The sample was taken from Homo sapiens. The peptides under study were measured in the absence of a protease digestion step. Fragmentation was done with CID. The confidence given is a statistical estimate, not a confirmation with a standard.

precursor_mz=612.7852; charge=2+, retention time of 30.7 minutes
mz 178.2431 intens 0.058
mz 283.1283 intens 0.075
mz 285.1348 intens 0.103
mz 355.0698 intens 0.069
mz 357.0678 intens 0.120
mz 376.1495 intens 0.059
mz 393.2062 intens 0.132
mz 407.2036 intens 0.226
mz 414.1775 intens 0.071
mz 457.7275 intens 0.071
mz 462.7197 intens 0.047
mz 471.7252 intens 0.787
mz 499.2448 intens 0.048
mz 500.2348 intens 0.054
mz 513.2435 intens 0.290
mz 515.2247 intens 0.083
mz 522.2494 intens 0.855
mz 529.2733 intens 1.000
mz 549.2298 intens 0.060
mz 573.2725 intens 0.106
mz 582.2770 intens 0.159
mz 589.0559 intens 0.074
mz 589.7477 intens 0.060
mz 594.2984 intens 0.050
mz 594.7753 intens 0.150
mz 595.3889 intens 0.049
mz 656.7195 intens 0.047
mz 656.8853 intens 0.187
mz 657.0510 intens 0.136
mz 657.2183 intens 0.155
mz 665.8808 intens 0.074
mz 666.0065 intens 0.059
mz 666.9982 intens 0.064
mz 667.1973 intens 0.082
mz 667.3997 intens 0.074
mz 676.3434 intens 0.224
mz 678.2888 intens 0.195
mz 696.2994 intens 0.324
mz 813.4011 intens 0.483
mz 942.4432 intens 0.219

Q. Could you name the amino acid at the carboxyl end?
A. It is tyrosine (Y).

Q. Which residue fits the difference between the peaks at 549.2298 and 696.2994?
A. A difference of 147.0696 is observed; it matches phenylalanine (F), residue mass 147.0684.

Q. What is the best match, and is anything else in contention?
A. GRISDFHETY [0.99]

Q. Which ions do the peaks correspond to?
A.
mz,ion
283.1283,y2
549.2298,y4
696.2994,y5
529.2733,b5
676.3434,b6
813.4011,b7
407.2036,b7^2
942.4432,b8
471.7252,b8^2
522.2494,b9^2
678.2888,y5-H2O
462.7197,b8-H2O^2
513.2435,b9-H2O^2
285.1348,internal FH
414.1775,internal FHE
515.2247,internal FHET

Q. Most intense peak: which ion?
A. That's b5 at m/z 529.2733, in other words the first 5 residues (GRISD), charge 1+.

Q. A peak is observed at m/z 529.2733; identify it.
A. Peak at m/z 529.2733, assigned b5: the first 5 residues (GRISD), charge 1+.